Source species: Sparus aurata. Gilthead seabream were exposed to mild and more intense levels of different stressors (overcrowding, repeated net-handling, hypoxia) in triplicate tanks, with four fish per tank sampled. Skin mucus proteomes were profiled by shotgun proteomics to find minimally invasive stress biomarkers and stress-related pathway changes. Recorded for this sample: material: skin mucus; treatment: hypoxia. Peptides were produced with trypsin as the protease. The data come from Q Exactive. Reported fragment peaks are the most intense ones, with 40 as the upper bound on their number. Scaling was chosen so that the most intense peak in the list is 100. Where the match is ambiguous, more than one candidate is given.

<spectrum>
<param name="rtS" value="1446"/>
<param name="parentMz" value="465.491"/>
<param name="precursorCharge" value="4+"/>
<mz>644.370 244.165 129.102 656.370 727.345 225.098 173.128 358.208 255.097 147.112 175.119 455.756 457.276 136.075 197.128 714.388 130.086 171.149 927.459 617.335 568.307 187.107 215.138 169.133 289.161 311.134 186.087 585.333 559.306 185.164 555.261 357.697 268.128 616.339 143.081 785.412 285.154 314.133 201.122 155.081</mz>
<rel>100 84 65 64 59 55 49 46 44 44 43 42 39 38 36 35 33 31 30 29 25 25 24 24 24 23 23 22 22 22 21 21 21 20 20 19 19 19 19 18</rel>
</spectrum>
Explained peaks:
175.119 → y1 +R
289.161 → y2 +N
555.261 → y4 +HE
727.345 → y6 +TA
927.459 → y8 +SI
171.149 → a2
Matches:
#1 VVSHPSEPVSITAHENR	90%
Chemical formula: C79H127N25O27 | Calculated monoisotopic mass: 1857.9333 Da | Intensity explained: 15% | Bond coverage: 5 of 16 | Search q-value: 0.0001 | Protein: Striatin 4 (STRN4, A0A671W213) | Position in protein: 680-696 | Precursor neutral mass: 1857.935 Da